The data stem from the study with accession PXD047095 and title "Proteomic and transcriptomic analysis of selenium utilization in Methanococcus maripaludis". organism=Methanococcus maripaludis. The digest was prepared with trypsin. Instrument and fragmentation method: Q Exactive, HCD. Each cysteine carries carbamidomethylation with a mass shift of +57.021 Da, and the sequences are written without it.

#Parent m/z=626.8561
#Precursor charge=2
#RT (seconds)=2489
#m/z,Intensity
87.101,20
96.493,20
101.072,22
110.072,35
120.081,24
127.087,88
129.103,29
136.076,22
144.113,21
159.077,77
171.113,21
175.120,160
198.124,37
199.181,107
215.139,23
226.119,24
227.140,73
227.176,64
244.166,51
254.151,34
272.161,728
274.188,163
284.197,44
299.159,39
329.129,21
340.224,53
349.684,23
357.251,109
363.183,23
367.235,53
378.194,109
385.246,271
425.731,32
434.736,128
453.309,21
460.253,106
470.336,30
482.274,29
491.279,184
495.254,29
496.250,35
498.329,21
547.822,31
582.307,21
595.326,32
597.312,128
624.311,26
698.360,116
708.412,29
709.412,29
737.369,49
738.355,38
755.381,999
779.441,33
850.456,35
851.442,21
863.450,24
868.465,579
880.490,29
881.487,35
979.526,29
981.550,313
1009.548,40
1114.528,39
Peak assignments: 175.120 y1 +R; 274.188 y2 +V; 460.253 y4 +GE; 597.312 y5 +H; 698.360 y6 +T; 349.684 y6++; 755.381 y7 +G; 378.194 y7++; 868.465 y8 +I; 434.736 y8++; 981.550 y9 +L; 491.279 y9++; 547.822 y10++ +I; 159.077 b2 +TG; 272.161 b3 +I; 385.246 b4 +L; 498.329 b5 +I; 979.526 b10; 737.369 y7-H2O; 738.355 y7-NH3; 850.456 y8-H2O; 851.442 y8-NH3; 425.731 y8-H2O++; 482.274 y9-H2O++; 254.151 b3-H2O; 367.235 b4-H2O; 244.166 a3; 357.251 a4; 470.336 a5; 171.113 int(GI); 199.181 int(IL-CO); 227.176 int(IL); 284.197 int(GIL); 110.072 imm(H)
Match: TGILIGTHGEVR
Match probability: 0.99
Mods: none | Molecular formula: C54H93N17O17 | Theoretical neutral mass: 1251.6935 Da | Mass error: +3.3 ppm | Bonds covered: 9 of 11 | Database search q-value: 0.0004 | Measured neutral mass: 1251.698 Da | Order taken from the database: T1-G2, G9-E10